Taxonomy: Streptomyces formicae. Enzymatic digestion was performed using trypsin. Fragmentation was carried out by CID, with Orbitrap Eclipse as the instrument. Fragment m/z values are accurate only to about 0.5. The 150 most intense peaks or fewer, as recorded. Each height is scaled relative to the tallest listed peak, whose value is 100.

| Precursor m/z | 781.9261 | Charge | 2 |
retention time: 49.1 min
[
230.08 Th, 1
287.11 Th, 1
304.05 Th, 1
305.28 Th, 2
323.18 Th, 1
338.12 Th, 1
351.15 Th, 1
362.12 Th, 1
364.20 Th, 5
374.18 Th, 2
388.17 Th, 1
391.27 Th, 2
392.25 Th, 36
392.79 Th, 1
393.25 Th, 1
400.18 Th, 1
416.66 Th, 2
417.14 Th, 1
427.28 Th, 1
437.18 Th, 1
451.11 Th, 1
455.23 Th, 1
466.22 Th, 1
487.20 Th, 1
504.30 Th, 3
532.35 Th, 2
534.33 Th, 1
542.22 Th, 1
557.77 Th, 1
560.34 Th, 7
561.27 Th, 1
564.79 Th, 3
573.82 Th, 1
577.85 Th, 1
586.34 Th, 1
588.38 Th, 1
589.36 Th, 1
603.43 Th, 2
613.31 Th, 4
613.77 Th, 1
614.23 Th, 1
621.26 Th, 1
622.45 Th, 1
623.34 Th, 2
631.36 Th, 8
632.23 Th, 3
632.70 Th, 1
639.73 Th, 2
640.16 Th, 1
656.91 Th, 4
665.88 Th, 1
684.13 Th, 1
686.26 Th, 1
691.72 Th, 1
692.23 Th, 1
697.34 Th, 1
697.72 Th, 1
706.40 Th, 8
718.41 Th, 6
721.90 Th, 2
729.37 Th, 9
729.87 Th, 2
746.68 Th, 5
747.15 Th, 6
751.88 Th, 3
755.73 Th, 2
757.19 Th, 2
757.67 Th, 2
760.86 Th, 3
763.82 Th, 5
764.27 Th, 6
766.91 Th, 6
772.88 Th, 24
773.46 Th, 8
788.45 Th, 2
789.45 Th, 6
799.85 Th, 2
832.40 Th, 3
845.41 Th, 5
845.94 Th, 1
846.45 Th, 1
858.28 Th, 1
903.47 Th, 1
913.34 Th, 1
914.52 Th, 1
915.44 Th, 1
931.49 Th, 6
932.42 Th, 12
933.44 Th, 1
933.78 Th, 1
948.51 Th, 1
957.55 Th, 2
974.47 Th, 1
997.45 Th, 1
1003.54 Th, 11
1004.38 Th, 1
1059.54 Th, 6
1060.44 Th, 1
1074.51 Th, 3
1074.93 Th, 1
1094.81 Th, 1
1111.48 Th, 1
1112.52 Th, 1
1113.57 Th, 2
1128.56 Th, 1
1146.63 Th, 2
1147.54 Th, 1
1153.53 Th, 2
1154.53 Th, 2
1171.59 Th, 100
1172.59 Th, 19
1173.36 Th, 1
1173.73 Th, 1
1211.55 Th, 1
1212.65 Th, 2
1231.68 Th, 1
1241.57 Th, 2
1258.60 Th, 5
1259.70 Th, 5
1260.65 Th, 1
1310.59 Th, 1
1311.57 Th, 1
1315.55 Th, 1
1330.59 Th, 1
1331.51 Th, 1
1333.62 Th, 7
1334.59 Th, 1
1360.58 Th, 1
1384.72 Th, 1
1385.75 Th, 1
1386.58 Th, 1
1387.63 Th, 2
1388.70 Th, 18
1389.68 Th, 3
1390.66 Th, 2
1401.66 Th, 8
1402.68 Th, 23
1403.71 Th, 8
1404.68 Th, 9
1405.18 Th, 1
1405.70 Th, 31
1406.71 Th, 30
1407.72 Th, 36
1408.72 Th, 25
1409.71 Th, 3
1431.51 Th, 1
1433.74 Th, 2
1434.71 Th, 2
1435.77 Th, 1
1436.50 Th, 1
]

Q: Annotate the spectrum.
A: 364.20 is a1, 392.25 is b1, 504.30 is y4, 560.34 is b3, 561.27 is b3 isotope, 613.31 is b4-H2O, 631.36 is b4, 718.41 is b5, 772.88 is parent-H2O 2+, 788.45 is y7, 832.40 is b7, 845.41 is y8, 931.49 is b8, 932.42 is y9, 933.44 is y9 isotope, 1003.54 is y10, 1004.38 is y10 isotope, 1059.54 is b9, 1060.44 is b9 isotope, 1074.51 is y11, 1146.63 is b10, 1147.54 is b10 isotope, 1171.59 is y12, 1172.59 is y12 isotope, 1259.70 is b11, 1260.65 is b11 isotope, 1388.70 is b12, 1389.68 is b12 isotope

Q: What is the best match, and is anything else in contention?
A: (+304.21)-SPAASGGVQSLER
Confidence: secure, 99%

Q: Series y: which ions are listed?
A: y4, y7, y8, y9, y10, y11 and y12.

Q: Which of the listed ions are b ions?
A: b1, b3, b4, b5, b7, b8, b9, b10, b11 and b12.

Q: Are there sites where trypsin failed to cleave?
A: Missed sites: 0.

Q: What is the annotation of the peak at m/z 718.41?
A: Identity of m/z 718.41: b5 - the first 5 residues (SPAAS), charge 1+.